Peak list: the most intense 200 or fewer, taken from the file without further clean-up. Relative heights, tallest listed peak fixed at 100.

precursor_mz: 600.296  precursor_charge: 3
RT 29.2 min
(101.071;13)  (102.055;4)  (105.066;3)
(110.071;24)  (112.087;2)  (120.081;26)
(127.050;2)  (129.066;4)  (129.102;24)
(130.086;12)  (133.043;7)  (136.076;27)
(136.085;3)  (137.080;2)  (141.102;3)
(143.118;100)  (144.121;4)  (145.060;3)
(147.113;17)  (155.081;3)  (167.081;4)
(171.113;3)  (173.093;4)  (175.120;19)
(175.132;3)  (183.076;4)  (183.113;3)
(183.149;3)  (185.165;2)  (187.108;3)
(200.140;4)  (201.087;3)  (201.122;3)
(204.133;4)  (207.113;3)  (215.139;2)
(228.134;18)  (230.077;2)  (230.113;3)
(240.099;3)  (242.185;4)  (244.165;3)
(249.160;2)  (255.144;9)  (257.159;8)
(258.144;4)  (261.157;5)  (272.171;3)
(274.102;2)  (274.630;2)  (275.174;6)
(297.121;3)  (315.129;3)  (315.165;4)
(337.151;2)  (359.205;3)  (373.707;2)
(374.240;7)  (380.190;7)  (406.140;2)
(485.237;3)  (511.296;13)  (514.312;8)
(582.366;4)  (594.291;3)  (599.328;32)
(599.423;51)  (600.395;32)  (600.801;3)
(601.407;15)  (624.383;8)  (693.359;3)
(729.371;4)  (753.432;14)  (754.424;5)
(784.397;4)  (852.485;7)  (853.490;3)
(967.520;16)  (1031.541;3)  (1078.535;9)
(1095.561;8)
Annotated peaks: 101.071 immonium Q; 102.055 immonium E; 110.071 immonium H; 127.050 internal GS-H2O; 129.102 y(1)-H2O; 130.086 y(1)-NH3; 133.043 immonium C(cam); 143.118 a(1); 144.121 a(1) iso1; 145.060 internal GS; 147.113 y(1); 171.113 b(1); 200.140 a(2); 228.134 b(2); 230.113 internal TQ; 257.159 y(2)-H2O; 258.144 y(2)-NH3; 275.174 y(2); 315.165 b(3); 374.240 y(3); 380.190 internal ELH; 406.140 internal GSC(cam)T; 511.296 y(4); 594.291 precursor-H2O+++; 624.383 y(5); 753.432 y(6); 852.485 y(7); 853.490 y(7) iso1; 967.520 y(8)
Putative IDs:
1. (cam)-IGSC(cam)TQQDVELHVQK (prob. 0.85)
Calculated monoisotopic mass: 1797.8679 Da
Share of listed intensity explained: 48%
Backbone bonds with an ion: 11 of 14
Source protein: Aspartate--tRNA ligase, cytoplasmic (Dars1, Q922B2)
Species: Mus musculus
Measured neutral mass: 1797.866 Da

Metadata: Material from Mus musculus was analysed. Biotin-coupled circDmbt1 or control RNA probe bound to avidin magnetic beads, incubated with intestinal crypt protein extract; bound proteins eluted, silver stained and analysed by LC-MS/MS on a Q Exactive. Experimental condition: material: intestinal crypt protein extract; treatment: circDmbt1 RNA probe pull-down; extract: biotin RNA probe pull-down eluate. Digested with trypsin. How were the spectra acquired? On Q Exactive, using HCD.